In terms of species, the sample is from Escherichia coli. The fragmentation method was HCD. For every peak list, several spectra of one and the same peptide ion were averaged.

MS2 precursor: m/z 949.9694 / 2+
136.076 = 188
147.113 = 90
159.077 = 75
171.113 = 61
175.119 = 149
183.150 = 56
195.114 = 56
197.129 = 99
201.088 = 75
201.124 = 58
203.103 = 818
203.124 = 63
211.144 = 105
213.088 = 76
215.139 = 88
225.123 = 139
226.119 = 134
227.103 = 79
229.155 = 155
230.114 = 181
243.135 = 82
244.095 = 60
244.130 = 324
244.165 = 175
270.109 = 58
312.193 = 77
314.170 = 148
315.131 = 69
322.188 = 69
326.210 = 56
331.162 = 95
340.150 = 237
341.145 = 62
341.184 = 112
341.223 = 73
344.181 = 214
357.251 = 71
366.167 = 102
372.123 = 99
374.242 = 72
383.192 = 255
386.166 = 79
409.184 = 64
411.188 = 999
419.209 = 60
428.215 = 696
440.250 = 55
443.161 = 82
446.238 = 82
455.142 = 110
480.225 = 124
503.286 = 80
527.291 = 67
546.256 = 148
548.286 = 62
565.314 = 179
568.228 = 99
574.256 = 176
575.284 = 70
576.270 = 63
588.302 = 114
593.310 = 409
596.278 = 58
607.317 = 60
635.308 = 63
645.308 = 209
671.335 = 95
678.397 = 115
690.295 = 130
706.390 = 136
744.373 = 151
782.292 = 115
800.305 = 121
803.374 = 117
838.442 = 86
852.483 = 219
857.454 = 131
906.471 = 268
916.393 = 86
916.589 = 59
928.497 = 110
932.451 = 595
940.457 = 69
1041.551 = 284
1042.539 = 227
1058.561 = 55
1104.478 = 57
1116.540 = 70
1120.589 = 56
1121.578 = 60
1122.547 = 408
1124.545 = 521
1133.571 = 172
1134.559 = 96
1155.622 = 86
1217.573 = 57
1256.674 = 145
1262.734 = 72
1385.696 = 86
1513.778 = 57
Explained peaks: a2+ at 159.08, y1+ at 175.12, a3+ at 230.11, b4+ at 315.13, b5+ at 386.17, y7+ at 645.31, y8+ at 744.37, y9+ at 857.45, y10+ at 928.50, y11+ at 1042.54, y12+ at 1155.62, y13+ at 1256.67, y14+ at 1385.70, y15+ at 1513.78
Call: DAAGAQETLNAIVANGGNGR [90%]
Modifications: none | Calculated mass: 1897.9242 Da | Order not fixed by the main ion series: D1-G4, A14-G19